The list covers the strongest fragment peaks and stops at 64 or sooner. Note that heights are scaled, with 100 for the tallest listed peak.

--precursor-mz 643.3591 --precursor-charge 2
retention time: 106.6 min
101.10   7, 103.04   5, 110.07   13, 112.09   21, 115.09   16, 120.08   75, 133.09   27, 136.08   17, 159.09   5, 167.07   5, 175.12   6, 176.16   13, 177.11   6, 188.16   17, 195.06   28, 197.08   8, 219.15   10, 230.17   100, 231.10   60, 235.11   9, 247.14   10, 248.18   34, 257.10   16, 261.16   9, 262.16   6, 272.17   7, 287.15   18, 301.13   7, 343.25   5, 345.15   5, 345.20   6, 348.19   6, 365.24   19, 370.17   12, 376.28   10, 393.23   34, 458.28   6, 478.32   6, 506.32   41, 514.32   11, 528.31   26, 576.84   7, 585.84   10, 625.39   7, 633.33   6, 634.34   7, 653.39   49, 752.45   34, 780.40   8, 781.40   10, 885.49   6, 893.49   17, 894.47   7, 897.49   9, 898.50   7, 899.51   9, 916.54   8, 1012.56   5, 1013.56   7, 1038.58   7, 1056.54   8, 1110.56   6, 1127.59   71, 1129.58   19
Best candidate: (tmt)-YLFVFRPD, 99%
Modified residues: a TMT 6/10/11-plex tag on the N-terminus | Formula: C61[13C]4H93N12[15N]O14 | Monoisotopic mass: 1284.7069 Da | Error: -2.6 ppm | Intensity explained: 55% | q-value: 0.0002 | Protein match: Deoxyribonuclease-1 (DNASE1, Q4AEE3) | Position in protein: 102-109 | Species: Equus caballus | Observed mass: 1284.704 Da | Peptide ends: one end was not made by the enzyme | Stretches of unproven order: none
Annotated peaks: 112.09 [R-NH3 immonium]; 120.08 [F immonium]; 136.08 [Y immonium]; 219.15 [int(FV-CO)]; 230.17 [cleaved tag]; 231.10 [y2]; 247.14 [int(FV)]; 261.16 [int(LF)]; 365.24 [a1]; 370.17 [y3-NH3]; 393.23 [b1]; 478.32 [a2]; 506.32 [b2]; 528.31 [b6++]; 576.84 [b7++]; 625.39 [a3]; 633.33 [y5]; 653.39 [b3]; 752.45 [b4]; 780.40 [y6]; 893.49 [y7]; 899.51 [b5]; 1038.58 [b6-NH3]

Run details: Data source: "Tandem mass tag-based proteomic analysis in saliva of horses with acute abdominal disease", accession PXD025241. The sample analysed here came from Equus caballus. Conditions of this sample: material: saliva; mixed conditions: acute abdominal disease and healthy horses with pooled internal standard. Proteins were cut into peptides with trypsin. Data were collected on Q Exactive Plus.